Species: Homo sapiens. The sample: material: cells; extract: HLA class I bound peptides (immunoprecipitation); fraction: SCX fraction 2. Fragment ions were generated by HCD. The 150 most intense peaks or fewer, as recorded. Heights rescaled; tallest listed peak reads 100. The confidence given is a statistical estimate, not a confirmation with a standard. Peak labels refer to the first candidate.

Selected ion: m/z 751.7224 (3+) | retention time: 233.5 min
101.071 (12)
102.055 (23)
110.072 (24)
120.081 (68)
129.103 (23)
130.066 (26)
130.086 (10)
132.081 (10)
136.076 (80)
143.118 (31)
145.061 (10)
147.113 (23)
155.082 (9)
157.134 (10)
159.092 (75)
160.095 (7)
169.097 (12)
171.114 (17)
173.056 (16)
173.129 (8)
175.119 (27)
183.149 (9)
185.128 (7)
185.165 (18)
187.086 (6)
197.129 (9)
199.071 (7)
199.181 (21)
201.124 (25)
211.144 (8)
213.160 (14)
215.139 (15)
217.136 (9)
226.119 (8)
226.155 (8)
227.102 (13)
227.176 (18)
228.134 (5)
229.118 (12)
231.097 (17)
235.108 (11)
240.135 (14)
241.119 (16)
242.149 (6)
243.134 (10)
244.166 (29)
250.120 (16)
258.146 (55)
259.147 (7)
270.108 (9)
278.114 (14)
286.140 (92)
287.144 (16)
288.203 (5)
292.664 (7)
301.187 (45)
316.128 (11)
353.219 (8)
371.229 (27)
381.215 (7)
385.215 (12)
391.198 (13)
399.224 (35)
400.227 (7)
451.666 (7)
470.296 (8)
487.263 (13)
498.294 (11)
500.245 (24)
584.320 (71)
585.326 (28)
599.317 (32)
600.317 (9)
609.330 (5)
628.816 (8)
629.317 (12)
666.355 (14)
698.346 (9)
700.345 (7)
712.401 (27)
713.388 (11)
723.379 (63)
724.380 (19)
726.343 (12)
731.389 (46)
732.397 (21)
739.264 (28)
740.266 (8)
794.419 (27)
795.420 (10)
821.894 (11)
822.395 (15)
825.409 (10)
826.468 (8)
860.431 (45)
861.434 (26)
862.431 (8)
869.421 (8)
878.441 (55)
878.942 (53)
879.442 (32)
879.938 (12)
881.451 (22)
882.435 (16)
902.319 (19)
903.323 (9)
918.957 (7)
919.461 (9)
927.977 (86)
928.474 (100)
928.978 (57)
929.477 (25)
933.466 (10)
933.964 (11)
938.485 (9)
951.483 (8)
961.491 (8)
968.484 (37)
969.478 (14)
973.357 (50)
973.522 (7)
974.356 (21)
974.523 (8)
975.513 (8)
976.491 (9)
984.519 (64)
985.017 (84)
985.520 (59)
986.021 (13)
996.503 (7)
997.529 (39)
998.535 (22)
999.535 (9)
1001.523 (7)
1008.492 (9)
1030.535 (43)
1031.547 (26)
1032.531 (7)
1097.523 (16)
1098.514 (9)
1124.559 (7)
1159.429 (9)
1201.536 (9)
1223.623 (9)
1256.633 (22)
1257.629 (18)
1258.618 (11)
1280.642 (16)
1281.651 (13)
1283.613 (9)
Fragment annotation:
y1 147.113
y2 244.166
y3 301.187
y4 487.263
y5 584.320
y5 2+ 292.664
y6 731.389
y7 860.431
y8 973.522
y9 1030.535
y11 1256.633
y11 2+ 628.816
y14 2+ 821.894
y15 2+ 878.441
y16 2+ 927.977
y17 2+ 984.519
b2 173.056
b3 286.140
b4 399.224
b5 498.294
b9 997.529
b11 1223.623
b12 1280.642
y1-H2O 129.103
y1-NH3 130.086
y2-H2O 226.155
y16-NH3 2+ 919.461
y17-H2O 2+ 975.513
b4-H2O 381.215
b17-NH3 2+ 968.484
b18-H2O 2+ 996.503
a2 145.061
a3 258.146
a4 371.229
a5 470.296
internal GL-CO 143.118
internal GP 155.082
internal GL 171.114
internal LV-CO 185.165
internal LL-CO 199.181
internal LV 213.160
internal LE-CO 215.139
internal PE 227.102
internal LL 227.176
internal LE 243.134
internal IRDD 500.245
Imm-E 102.055
Imm-F 120.081
Imm-W 159.092
Imm-W isotope 160.095
a3 isotope 259.147
b3 isotope 287.144
b4 isotope 400.227
y5 isotope 585.326
y6 isotope 732.397
y14 2+ isotope 822.395
y7 isotope 861.434
y7 2nd isotope 862.431
y15 2+ isotope 878.942
y15 2+ 2nd isotope 879.442
y15 2+ 3rd isotope 879.938
y16 2+ isotope 928.474
y16 2+ 2nd isotope 928.978
y16 2+ 3rd isotope 929.477
y8 isotope 974.523
y17 2+ isotope 985.017
y17 2+ 2nd isotope 985.520
y17 2+ 3rd isotope 986.021
b9 isotope 998.535
b9 2nd isotope 999.535
y9 isotope 1031.547
y11 isotope 1257.629
b12 isotope 1281.651
Potential peptides:
1) N[Deamidated]GLLVIRDDPEGLEFPWGPK (almost certain)
Theoretical neutral mass: 2252.1477 Da
Precursor mass error: -1.0 ppm
Protein: Nucleoredoxin (NXN, Q6DKJ4)
Precursor neutral mass: 2252.145 Da